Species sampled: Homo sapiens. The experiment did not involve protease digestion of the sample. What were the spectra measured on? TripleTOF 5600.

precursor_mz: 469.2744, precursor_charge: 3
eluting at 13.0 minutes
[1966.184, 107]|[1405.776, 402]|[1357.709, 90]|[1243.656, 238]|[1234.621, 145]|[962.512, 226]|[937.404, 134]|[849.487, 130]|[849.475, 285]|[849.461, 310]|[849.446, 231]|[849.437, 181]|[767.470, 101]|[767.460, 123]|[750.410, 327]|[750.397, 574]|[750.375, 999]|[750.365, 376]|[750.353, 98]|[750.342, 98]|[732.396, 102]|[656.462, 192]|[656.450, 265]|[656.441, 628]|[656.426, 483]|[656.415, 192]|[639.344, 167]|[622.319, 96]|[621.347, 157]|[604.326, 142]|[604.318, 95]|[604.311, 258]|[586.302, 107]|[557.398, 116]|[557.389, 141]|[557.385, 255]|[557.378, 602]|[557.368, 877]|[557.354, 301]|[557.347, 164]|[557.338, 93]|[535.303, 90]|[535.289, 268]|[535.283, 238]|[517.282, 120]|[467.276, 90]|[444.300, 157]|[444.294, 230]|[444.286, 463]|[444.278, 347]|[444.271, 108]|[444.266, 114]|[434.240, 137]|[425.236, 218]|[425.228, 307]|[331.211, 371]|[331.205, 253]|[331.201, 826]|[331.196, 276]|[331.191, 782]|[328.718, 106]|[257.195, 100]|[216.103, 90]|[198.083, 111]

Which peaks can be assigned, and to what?
328.718 [y6^2], 331.196 [y3], 425.228 [b8^2], 434.240 [b4], 444.278 [y4], 517.282 [b5-H2O], 535.289 [b5], 557.368 [y5], 604.311 [b6-H2O], 621.347 [b12-H2O^2], 622.319 [b6], 639.344 [y12^2], 656.441 [y6], 750.375 [b7], 767.470 [y7-NH3], 849.446 [b8], 962.512 [b9]

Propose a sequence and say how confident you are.
KYAATSQVLLPSK (99%)

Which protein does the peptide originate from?
Immunoglobulin heavy constant mu (IGHM, P01871), residues 64 to 76 (shared; other genes: 1).

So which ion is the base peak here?
The identity of the m/z 750.375 peak is b7: the first 7 residues (KYAATSQ), charge 1+.